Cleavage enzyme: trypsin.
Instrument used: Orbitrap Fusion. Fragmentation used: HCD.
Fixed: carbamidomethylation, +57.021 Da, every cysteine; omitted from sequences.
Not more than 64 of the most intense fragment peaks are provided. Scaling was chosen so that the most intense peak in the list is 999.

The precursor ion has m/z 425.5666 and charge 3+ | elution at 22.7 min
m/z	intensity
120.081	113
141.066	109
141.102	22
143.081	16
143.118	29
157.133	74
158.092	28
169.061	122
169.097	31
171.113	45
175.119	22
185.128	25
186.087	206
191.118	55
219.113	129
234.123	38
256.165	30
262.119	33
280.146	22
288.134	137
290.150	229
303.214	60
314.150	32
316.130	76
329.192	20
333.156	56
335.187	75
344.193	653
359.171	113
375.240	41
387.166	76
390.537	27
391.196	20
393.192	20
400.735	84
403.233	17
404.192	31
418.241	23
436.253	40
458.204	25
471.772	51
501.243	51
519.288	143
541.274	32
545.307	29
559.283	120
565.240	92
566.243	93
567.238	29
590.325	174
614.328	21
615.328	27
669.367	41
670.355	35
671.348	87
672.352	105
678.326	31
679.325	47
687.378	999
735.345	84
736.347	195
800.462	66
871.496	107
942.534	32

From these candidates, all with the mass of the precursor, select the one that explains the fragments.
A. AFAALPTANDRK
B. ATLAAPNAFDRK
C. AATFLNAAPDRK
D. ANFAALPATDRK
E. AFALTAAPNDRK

D
Ion types: b and y; matched: 4 for A, 2 for B, 5 for C, 16 for D and 5 for E.

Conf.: 99%
What each peak is: 120.081 is F immonium, 141.102 is int. PA-CO, 143.081 is int. AA, 157.133 is int. AL-CO, 158.092 is a2, 169.061 is b2-NH3, 169.097 is int. PA, 185.128 is int. AL, 186.087 is b2, 191.118 is int. FA-CO, 219.113 is int. FA, 234.123 is int. NF-CO, 256.165 is int. AAL, 262.119 is int. NF, 290.150 is int. FAA, 303.214 is y2, 316.130 is b3-NH3, 333.156 is b3, 335.187 is y6-H2O++, 344.193 is y6++, 387.166 is b4-NH3, 400.735 is y7++, 403.233 is int. FAAL, 404.192 is b4, 418.241 is y3, 436.253 is y8++, 458.204 is b5-NH3, 471.772 is y9++, 519.288 is y4, 541.274 is int. PATDR, 545.307 is y10++, 590.325 is y5, 669.367 is y6-H2O, 670.355 is y6-NH3, 687.378 is y6, 800.462 is y7, 871.496 is y8, 942.534 is y9
Likely interfering peptide: IGLGDAM(+15.99)R (2+), giving 171.113 is b2, 175.119 is y1, 393.192 is y3, 565.240 is y5, 678.326 is y6, 735.345 is y7